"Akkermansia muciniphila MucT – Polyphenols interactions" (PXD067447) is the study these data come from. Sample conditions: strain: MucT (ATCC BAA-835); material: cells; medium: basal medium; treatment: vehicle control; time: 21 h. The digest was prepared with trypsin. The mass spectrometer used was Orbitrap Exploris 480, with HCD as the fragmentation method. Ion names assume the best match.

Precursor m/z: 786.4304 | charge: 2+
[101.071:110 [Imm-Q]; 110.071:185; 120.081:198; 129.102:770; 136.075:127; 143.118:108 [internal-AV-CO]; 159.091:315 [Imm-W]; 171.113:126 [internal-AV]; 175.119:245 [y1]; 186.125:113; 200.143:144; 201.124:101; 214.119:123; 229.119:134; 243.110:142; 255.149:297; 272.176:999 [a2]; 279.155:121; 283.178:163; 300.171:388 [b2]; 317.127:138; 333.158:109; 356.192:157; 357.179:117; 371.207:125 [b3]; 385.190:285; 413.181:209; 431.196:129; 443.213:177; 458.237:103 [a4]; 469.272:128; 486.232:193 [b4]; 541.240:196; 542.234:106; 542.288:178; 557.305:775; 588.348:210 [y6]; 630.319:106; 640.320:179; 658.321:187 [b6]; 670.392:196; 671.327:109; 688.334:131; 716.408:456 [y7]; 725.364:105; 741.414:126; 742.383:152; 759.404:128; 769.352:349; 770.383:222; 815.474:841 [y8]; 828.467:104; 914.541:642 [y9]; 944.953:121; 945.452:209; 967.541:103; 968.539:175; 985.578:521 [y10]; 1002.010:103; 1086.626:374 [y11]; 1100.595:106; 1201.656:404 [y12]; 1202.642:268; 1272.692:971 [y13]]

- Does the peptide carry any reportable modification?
  No, nothing to report.

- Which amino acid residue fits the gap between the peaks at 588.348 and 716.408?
  The gap equals 128.060 and corresponds to glutamine (Q), which has a residue mass of 128.059.

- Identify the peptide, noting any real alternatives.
  WLADTAVVQSAAIAR (confident)